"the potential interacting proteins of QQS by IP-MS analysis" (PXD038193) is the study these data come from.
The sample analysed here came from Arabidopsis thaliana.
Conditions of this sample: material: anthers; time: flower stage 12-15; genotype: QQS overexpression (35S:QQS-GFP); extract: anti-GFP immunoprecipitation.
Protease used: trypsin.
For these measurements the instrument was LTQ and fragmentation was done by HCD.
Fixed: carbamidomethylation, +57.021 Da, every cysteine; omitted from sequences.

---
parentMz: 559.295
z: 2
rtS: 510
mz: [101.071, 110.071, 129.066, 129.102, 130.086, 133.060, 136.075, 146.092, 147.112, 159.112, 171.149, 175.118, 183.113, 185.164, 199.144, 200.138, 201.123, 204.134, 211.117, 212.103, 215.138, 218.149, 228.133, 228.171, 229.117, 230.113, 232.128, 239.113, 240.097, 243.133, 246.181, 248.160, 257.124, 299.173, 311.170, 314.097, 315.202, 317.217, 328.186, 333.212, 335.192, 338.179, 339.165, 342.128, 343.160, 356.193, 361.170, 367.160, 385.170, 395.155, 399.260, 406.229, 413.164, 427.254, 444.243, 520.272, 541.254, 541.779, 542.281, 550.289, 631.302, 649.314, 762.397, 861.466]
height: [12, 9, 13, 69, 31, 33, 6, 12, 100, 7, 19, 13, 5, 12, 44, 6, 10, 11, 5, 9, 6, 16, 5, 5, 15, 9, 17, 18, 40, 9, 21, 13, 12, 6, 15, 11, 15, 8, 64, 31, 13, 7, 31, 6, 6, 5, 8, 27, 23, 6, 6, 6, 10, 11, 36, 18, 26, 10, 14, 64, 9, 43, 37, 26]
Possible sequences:
1) QQVIENASTK	99%
Modifications: none | Share of listed intensity explained: 46% | Neutral mass: 1116.575 Da | Order not fixed by the main ion series: none
Fragment matches: 147.112 = y1; 129.102 = y1-H2O; 550.289 = precursor-H2O(2+); 649.314 = y6; 240.097 = b2-NH3; 762.397 = y7; 339.165 = b3-NH3; 130.086 = y1-NH3; 861.466 = y8; 520.272 = y5; 239.113 = b2-H2O; 335.192 = y3; 248.160 = y2; 257.124 = b2; 101.071 = a1; 631.302 = y6-H2O; 338.179 = b3-H2O; 406.229 = y4; 356.193 = b3